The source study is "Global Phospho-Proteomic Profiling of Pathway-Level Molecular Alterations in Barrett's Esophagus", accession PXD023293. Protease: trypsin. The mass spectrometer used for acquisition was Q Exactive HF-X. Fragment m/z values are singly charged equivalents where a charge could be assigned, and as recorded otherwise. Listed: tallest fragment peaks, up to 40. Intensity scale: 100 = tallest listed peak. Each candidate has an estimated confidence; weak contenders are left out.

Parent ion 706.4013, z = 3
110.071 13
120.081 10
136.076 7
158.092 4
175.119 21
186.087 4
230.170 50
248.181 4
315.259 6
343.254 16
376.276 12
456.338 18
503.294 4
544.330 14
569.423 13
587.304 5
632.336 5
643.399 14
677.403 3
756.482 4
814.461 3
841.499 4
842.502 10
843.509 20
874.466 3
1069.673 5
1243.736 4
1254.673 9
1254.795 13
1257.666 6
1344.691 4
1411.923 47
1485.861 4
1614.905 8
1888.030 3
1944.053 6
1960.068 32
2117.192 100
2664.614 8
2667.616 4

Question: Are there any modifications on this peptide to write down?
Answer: Yes, this peptide has a TMT 6/10/11-plex tag on the N-terminus.

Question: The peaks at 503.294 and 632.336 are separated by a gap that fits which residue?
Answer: The match is glutamate (E): gap 129.042, residue mass 129.043.

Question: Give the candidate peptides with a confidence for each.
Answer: [TMT6plex]-SGGIVISPFRLEELTNR
ID confidence: 0.99
Runners-up: none

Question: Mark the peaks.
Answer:
y1 +R	175.119
y4 +LTN	503.294
y5 +E	632.336
y7 +LE	874.466
b4	544.330
b5 +V	643.399
b6 +I	756.482
b7 +S	843.509
b10 +PFR	1243.736
b12 +LE	1485.861
b13 +E	1614.905
y1-NH3	158.092
y10-NH3	1257.666
y11-NH3	1344.691
prec	2117.192
F immonium	120.081
whole tag	230.170

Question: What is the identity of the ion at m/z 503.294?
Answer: For m/z 503.294, the assignment is y4: the last 4 residues (LTNR), charge 1+.

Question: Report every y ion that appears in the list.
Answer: y1, y4, y5 and y7.